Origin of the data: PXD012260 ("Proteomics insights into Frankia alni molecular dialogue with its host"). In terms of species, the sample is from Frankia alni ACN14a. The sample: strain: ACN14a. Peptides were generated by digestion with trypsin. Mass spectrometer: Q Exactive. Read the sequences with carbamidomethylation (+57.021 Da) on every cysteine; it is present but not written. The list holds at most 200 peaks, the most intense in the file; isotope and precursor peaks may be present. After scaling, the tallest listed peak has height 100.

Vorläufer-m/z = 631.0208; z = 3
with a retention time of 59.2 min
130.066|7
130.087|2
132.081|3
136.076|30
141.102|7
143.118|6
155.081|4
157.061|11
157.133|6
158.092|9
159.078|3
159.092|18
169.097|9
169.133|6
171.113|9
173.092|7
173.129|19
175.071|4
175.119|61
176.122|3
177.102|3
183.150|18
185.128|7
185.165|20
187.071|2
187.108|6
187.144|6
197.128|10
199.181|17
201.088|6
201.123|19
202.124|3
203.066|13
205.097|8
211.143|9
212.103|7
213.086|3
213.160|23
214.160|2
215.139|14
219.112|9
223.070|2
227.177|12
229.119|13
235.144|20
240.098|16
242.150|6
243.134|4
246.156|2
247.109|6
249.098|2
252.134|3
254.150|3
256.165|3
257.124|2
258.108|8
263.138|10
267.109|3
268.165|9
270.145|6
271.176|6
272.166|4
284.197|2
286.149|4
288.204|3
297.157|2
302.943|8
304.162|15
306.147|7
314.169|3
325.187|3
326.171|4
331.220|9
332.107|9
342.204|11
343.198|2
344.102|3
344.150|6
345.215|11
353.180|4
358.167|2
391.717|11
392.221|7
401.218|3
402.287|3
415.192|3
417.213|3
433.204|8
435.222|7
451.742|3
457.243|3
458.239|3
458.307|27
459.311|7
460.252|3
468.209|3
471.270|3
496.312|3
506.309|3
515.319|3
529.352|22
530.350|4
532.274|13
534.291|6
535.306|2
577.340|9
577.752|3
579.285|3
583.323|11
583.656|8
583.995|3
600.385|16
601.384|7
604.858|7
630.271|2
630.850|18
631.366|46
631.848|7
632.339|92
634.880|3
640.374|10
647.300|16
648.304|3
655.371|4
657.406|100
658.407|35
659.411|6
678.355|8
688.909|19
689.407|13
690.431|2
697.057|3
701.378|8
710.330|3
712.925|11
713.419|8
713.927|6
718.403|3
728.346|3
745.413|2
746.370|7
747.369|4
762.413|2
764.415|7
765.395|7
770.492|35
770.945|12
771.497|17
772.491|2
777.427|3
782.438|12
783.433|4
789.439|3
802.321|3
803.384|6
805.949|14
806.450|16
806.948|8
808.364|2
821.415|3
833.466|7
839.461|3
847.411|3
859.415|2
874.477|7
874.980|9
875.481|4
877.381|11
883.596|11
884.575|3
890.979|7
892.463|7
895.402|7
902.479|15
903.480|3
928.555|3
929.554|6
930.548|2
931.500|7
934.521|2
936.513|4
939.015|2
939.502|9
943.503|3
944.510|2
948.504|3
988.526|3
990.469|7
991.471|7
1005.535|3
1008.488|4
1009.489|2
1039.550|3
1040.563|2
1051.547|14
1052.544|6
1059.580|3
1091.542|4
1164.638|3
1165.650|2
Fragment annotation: 136.076 imm(Y); 158.092 y1-NH3; 175.119 y1; 176.122 y1 M+1; 235.144 a2; 242.150 internal LGA; 257.124 internal GAAG; 263.138 b2; 271.176 y2-NH3; 284.197 internal LLG; 288.204 y2; 417.213 b4-H2O; 435.222 b4; 458.307 y4; 459.311 y4 M+1; 529.352 y5; 534.291 b5; 600.385 y6; 601.384 y6 M+1; 640.374 y7-NH3; 657.406 y7; 658.407 y7 M+1; 659.411 y7 M+2; 770.492 y8; 771.497 y8 M+1; 805.949 y17-H2O(2+); 806.450 y17-NH3(2+); 806.948 y17-NH3(2+) M+1; 808.364 b8; 877.381 b9-H2O; 895.402 b9; 990.469 b10-H2O; 991.471 b10-H2O M+1; 1008.488 b10; 1009.489 b10 M+1
What it could be:
* YVTAVCGGSLLLGAAGLLR (confidence 99%)
Molecular formula: C84H143N23O24S
Mass error: +0.5 ppm
Matched intensity: 31%
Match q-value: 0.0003
Probably co-isolated: IDLTAREYELLAFLAR, 3+, precursor 632.02. Ions: 229.119 b2; 246.156 y2; 342.204 b3; 506.309 y4; 690.431 y6; 1091.542 b9